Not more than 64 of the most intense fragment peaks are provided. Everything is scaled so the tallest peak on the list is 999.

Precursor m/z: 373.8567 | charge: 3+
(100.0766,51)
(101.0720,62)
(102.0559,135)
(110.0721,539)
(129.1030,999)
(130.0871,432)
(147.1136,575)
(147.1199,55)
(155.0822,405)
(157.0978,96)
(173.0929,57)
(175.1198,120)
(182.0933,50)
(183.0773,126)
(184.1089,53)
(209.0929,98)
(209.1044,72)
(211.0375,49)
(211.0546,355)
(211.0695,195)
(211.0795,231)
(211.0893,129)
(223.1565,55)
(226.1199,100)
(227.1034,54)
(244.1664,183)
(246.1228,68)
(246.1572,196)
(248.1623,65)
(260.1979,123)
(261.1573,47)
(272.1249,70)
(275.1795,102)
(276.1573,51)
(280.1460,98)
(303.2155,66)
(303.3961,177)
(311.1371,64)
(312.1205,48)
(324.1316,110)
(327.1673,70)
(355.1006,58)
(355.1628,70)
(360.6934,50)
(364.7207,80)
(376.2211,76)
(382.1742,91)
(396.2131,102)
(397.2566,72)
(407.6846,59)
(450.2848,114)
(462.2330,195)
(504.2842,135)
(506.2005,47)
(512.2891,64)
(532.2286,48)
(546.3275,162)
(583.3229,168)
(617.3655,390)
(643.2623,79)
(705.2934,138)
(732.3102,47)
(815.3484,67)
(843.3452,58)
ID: QAEAHADHIK 99%
Chemical formula: C47H74N16O16
Error: +1.2 ppm
Matched intensity: 45%
Bonds covered: 7 of 9
Species: Drosophila melanogaster
Fragment ions:
- 101.0720: a1
- 102.0559: immonium E
- 110.0721: immonium H
- 129.1030: y1-H2O
- 130.0871: y1-NH3
- 147.1136: y1
- 182.0933: b2-H2O
- 183.0773: b2-NH3
- 260.1979: y2
- 272.1249: internal AEA
- 311.1371: b3-H2O
- 312.1205: b3-NH3
- 324.1316: internal HAD
- 360.6934: y6++
- 382.1742: b4-H2O
- 396.2131: y7++
- 397.2566: y3
- 512.2891: y4
- 583.3229: y5
- 705.2934: b7-H2O
- 843.3452: b8-NH3

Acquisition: The sample was obtained from Drosophila melanogaster. Digestion of the proteins employed trypsin. Fragmentation by HCD.